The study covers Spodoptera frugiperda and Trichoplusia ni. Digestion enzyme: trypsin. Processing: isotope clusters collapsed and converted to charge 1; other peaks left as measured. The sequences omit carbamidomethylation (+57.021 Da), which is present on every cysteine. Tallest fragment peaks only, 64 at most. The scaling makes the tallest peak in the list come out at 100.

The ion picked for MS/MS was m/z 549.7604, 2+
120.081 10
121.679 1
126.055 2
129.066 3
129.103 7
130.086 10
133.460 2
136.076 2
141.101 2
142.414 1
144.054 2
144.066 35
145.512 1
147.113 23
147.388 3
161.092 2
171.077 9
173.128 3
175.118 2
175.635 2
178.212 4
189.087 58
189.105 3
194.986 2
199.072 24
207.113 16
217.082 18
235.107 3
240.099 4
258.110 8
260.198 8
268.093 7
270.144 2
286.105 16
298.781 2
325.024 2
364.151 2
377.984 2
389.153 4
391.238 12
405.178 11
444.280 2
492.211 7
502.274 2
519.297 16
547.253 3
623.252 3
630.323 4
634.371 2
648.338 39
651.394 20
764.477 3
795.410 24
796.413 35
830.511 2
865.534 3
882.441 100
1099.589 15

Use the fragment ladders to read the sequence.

The 2+ precursor at m/z 549.7604 corresponds to a neutral mass of 1097.506 Da.

y series, C-terminal residue first, counted from water plus a proton (19.018):
y1 147.113: +128.095 = K
y2 260.198: +113.085 = L/I
y3 391.238: +131.040 = M
y4 519.297: +128.059 = Q
y5 648.338: +129.041 = E
y6 795.410: +147.072 = F
y7 882.441: +87.031 = S
Step from the last y ion to MH+: 216.07 = a gap that fits D + T, or E + S (order open)

The steps fix [216.07 Da]SFEQMLK, where a mass stands for residues that they leave open. L is written for L/I.

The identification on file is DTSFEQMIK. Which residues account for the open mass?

216.07 Da is DT, whose residues add up to 216.075.
Total: 1097.506 Da calculated, 1097.506 Da from the precursor.

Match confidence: very high
Identified fragments: 120.08 -> imm. F, 129.10 -> y1-H2O, 130.09 -> y1-NH3, 147.11 -> y1, 189.09 -> a2, 199.07 -> b2-H2O, 207.11 -> internal SF-CO, 217.08 -> b2, 235.11 -> internal SF, 240.10 -> internal EQ-H2O, 258.11 -> internal EQ, 260.20 -> y2, 286.11 -> b3-H2O, 364.15 -> internal SFE, 389.15 -> internal EQM, 391.24 -> y3, 405.18 -> internal FEQ, 492.21 -> internal SFEQ, 502.27 -> y4-NH3, 519.30 -> y4, 630.32 -> y5-H2O, 648.34 -> y5, 795.41 -> y6, 882.44 -> y7